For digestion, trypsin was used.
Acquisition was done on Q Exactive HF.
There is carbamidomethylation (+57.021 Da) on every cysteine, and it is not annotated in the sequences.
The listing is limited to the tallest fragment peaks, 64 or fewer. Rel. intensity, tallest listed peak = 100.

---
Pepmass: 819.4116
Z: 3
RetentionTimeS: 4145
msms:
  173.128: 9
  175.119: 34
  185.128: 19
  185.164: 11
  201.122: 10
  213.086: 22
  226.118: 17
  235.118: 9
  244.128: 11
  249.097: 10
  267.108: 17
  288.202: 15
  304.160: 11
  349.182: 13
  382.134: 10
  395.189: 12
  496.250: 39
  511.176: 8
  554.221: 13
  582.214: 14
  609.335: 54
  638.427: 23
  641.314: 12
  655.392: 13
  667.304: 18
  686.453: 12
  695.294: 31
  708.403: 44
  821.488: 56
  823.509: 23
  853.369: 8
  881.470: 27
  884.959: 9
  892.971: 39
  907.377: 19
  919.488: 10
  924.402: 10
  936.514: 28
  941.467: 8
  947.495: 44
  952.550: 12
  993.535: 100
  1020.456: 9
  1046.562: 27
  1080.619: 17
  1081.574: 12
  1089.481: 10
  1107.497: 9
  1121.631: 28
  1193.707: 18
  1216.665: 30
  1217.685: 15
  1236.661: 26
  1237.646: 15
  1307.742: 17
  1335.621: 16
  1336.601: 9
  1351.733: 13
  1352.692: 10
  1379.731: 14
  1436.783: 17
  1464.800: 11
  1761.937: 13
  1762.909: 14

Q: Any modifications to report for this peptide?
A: Yep: deamidation on N4.

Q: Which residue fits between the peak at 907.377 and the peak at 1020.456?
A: Measured gap 113.079 versus residue mass 113.084: a match to leucine or isoleucine (L/I).

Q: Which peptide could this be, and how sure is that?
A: IAEN[Deamidated]EHPDISLDKGDIVIFSSR (confidence 95%)

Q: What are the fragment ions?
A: 173.128 -> int. IS-CO; 175.119 -> y1; 185.128 -> b2; 201.122 -> int. IS; 213.086 -> int. PD; 235.118 -> int. HP; 244.128 -> int. DK; 249.097 -> int. EH-H2O; 267.108 -> int. EH; 349.182 -> y3; 382.134 -> int. N[Deamidated]EH; 496.250 -> y4; 511.176 -> int. EN[Deamidated]EH; 609.335 -> y5; 641.314 -> int. PDISLD; 667.304 -> a6; 695.294 -> b6; 708.403 -> y6; 821.488 -> y7; 881.470 -> y16^2+; 907.377 -> b8; 919.488 -> y8-NH3; 936.514 -> y8; 993.535 -> y9; 1020.456 -> b9; 1089.481 -> b10-H2O; 1107.497 -> b10; 1121.631 -> y10; 1236.661 -> y11; 1436.783 -> y13; 1761.937 -> y16